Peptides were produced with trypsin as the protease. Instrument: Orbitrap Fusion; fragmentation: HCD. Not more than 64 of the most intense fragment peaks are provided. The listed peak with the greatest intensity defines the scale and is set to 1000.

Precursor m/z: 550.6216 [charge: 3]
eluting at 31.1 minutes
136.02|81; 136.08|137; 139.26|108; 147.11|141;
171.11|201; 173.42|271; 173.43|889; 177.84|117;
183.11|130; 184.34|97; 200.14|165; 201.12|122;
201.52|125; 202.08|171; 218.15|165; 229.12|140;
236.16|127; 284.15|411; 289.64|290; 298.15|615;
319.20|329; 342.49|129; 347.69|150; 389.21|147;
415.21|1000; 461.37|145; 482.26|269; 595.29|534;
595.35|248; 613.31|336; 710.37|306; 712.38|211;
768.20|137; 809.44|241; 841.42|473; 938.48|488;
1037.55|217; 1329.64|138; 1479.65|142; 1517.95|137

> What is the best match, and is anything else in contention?
SRGNPTVEVDLYTAK, probability 0.99

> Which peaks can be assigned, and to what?
136.08: imm. Y | 147.11: y1 | 200.14: y2-H2O | 201.12: y2-NH3 | 218.15: y2 | 229.12: int. VE | 298.15: b6-H2O²⁺ | 319.20: y3 | 347.69: b7-H2O²⁺ | 415.21: b4 | 482.26: y4 | 595.29: b6-H2O | 595.35: y5 | 613.31: b6 | 710.37: y6 | 712.38: b7 | 809.44: y7 | 841.42: b8 | 938.48: y8 | 1037.55: y9

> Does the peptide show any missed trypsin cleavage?
1 in total, after R2.